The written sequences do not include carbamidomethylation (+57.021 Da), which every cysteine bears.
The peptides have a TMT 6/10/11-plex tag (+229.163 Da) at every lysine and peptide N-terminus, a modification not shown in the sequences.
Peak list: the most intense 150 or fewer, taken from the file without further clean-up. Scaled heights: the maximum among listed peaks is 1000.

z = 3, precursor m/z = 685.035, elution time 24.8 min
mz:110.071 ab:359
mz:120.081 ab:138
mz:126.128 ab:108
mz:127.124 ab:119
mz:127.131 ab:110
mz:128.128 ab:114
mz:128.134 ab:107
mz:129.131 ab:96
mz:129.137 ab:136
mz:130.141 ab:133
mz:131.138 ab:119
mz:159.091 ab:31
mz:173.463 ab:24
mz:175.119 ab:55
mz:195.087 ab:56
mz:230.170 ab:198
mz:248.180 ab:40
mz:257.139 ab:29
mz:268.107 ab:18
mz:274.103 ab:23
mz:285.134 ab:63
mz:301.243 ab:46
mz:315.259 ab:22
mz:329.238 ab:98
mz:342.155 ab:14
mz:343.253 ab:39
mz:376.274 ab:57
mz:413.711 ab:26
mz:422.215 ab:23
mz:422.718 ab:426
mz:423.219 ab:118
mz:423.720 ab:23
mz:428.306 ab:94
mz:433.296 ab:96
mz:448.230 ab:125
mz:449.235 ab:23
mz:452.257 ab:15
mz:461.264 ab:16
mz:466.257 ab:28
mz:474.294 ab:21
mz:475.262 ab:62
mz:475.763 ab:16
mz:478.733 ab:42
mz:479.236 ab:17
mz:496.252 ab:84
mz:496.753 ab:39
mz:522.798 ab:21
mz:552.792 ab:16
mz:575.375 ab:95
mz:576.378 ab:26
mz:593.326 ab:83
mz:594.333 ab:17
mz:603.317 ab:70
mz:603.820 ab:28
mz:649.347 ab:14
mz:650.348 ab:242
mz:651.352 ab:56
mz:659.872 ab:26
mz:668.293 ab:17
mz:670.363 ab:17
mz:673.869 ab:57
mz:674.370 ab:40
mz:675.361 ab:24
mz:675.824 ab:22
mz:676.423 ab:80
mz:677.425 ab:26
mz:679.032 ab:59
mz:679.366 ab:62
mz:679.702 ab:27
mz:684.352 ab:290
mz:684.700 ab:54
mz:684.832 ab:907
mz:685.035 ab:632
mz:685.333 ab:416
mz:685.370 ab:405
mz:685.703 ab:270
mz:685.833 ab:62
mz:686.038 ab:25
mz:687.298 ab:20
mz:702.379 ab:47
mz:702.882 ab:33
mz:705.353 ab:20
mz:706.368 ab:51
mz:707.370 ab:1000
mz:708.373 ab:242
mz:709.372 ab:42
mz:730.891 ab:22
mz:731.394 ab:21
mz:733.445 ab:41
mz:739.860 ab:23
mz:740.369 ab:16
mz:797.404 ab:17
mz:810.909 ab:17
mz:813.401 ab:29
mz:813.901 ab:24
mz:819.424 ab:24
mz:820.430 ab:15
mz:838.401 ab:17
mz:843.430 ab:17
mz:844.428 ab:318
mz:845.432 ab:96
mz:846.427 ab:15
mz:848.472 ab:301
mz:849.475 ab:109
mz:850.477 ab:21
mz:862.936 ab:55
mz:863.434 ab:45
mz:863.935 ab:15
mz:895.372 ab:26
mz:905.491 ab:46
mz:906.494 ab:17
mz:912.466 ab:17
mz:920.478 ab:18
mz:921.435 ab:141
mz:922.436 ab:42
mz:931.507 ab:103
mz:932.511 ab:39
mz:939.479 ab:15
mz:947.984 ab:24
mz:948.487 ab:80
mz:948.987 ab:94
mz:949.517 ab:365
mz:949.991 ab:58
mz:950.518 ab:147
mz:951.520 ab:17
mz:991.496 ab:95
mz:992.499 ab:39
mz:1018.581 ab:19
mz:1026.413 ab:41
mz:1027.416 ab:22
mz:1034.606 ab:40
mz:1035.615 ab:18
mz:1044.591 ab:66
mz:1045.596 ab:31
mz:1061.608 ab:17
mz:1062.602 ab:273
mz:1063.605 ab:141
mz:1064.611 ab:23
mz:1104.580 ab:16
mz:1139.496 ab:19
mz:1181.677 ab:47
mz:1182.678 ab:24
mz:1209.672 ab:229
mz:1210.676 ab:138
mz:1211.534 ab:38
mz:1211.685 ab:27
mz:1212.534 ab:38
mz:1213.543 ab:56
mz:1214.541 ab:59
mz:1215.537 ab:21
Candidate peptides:
1) VVFTGDTLFHGGCGK, 99%
Modifications: only the fixed ones; Chemical formula: C87[13C]8H147N21[15N]2O25S; Theoretical neutral mass: 2052.0868 Da; Explained intensity: 73%; Backbone bonds with an ion: 14 of 14; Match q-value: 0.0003; Order not shown by the fragments: none
Peak annotations:
ion	m/z
y_1	376.274
y_2	433.296
y_3	593.326
y_4	650.348
y_5	707.370
y_6	844.428
y_6^2	422.718
y_7	991.496
y_7^2	496.252
y_8	1104.580
y_8^2	552.792
y_9^2	603.317
y_12^2	739.860
y_13^2	813.401
y_14^2	862.936
b_1	329.238
b_2	428.306
b_3	575.375
b_4	676.423
b_5	733.445
b_6	848.472
b_7	949.517
b_8	1062.602
b_9	1209.672
b_10^2	673.869
b_11^2	702.379
b_12^2	730.891
b_13^2	810.909
b_7-H2O	931.507
b_8-H2O	1044.591
a_1	301.243
a_8	1034.606
a_9	1181.677
precursor-H2O^3	679.032
precursor^3	685.035
internal HG	195.087
internal FH-CO	257.139
internal TGD	274.103
internal FH	285.134
internal FHG	342.155
immonium H	110.071
immonium F	120.081
cleaved tag	230.170
tag reporter	126.128
tag reporter	127.124
tag reporter	127.131
tag reporter	128.128
tag reporter	128.134
tag reporter	129.131
tag reporter	129.137
tag reporter	130.141
tag reporter	131.138
y_6^2 iso1	423.219
y_6^2 iso2	423.720
y_7^2 iso1	496.753
b_3 iso1	576.378
y_3 iso1	594.333
y_9^2 iso1	603.820
y_4 iso1	651.352
b_10^2 iso1	674.370
b_4 iso1	677.425
precursor-H2O^3 iso1	679.366
precursor-H2O^3 iso2	679.702
precursor^3 iso1	685.370
precursor^3 iso2	685.703
precursor^3 iso3	686.038
b_11^2 iso1	702.882
y_5 iso1	708.373
y_5 iso2	709.372
b_12^2 iso1	731.394
y_13^2 iso1	813.901
y_6 iso1	845.432
b_6 iso1	849.475
b_6 iso2	850.477
y_14^2 iso1	863.434
y_14^2 iso2	863.935
b_7-H2O iso1	932.511
b_7 iso1	950.518
b_7 iso2	951.520
y_7 iso1	992.499
a_8 iso1	1035.615
b_8-H2O iso1	1045.596
b_8 iso1	1063.605
b_8 iso2	1064.611
a_9 iso1	1182.678
b_9 iso1	1210.676
b_9 iso2	1211.685

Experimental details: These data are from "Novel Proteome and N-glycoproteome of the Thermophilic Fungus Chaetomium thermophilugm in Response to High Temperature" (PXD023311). Species: Thermochaetoides thermophila. Conditions of this sample: strain: CGMCC 3.17990; material: mycelium; medium: CCM medium; time: 3 days growth; temperature: 30, 50 and 55 °C mixed in one TMT set; fraction: 17. Proteins were digested with trypsin. Instrument: Q Exactive Plus, HCD.